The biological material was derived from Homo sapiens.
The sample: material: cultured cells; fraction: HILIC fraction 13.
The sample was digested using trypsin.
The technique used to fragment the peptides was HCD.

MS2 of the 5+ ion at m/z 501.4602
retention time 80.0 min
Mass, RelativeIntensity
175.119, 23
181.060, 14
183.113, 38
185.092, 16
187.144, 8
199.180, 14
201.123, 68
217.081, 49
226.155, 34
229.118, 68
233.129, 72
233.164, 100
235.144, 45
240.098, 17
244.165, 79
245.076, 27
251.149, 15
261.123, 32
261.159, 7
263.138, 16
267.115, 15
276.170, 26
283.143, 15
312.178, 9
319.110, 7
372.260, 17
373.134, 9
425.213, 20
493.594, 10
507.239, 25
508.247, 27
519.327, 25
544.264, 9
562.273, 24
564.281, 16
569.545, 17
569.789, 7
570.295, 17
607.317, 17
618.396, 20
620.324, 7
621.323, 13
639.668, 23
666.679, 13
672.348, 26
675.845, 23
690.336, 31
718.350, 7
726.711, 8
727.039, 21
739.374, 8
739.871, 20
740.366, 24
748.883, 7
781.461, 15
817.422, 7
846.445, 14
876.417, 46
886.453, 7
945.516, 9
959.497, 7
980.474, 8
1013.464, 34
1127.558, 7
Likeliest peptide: IDPYVFDREGLKEC[Carbamidomethyl]YVFKPK (confidence 90%)
Elemental formula: C117H175N27O32S
Monoisotopic mass: 2502.2617 Da
Backbone bonds with an ion: 8 of 19
Protein match: Cytosolic phospholipase A2 (PLA2G4A, P47712)
Location: 607-626
Order not shown by the fragments: I1-D2, V5-C14, P19-K20
Matched peaks:
- 201.12: a2
- 226.16: y2-H2O
- 229.12: b2
- 244.17: y2
- 261.16: y6³⁺
- 372.26: y3
- 519.33: y4
- 570.30: b5-H2O
- 618.40: y5
- 672.35: y16³⁺
- 726.71: y17³⁺
- 781.46: y6
Further peaks fit a co-eluting peptide: FIDEQQILHWQHYSR [z=4] - y1 175.12, y3 425.21, y4 562.27, y5 690.34, y7 1013.46